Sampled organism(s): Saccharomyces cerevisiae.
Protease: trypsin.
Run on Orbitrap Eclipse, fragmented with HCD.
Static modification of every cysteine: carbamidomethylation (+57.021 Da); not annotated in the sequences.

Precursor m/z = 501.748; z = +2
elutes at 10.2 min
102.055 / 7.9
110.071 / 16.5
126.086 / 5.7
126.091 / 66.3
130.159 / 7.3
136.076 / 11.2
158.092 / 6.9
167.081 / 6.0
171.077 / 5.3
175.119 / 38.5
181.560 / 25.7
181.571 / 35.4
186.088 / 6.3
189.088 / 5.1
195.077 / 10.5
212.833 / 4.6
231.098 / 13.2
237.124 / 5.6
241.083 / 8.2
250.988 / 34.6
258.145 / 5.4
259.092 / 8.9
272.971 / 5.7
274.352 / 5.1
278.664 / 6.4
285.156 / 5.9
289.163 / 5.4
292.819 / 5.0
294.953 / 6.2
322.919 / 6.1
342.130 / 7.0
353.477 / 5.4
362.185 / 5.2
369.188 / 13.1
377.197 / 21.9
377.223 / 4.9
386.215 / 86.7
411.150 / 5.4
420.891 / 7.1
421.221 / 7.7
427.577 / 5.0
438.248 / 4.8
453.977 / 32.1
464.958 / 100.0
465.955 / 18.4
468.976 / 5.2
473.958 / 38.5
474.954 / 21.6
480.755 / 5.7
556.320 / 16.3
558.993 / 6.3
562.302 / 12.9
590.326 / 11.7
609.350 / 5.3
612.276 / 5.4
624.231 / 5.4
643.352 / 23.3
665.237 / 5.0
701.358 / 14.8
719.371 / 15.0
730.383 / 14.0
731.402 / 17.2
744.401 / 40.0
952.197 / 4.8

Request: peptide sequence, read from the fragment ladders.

Precursor m/z 501.748, charge 2+, neutral mass 1001.481 Da.

y-ion ladder, read starting at the C-terminus, from H2O plus a proton (19.018):
y1 175.119: +156.101 = R
y2 289.163: +114.044 = N
y3 386.215: +97.052 = P
y ion 556.320: +170.105 = a gap consistent with A + V, or G + L/I
y ion 643.352: +87.032 = S
y ion 744.401: +101.049 = T
From the last y ion up to MH+: 258.09 = maybe E + E

Result: {258.09}TS{170.105}PNR, incomplete where a mass is shown.

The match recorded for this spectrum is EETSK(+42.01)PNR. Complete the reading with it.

258.09 = EE (calculated 258.085)
170.105 = K(+42.01) (calculated 170.106)
Total: 1001.478 Da calculated, 1001.481 Da from the precursor.

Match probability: 0.99
Peak labels:
- 102.055: a1
- 126.091: imm(K(ac)-NH3)
- 158.092: y1-NH3
- 175.119: y1
- 231.098: a2
- 241.083: b2-H2O
- 259.092: b2
- 278.664: y4^2
- 289.163: y2
- 342.130: b3-H2O
- 369.188: y3-NH3
- 386.215: y3
- 556.320: y4
- 643.352: y5
- 744.401: y6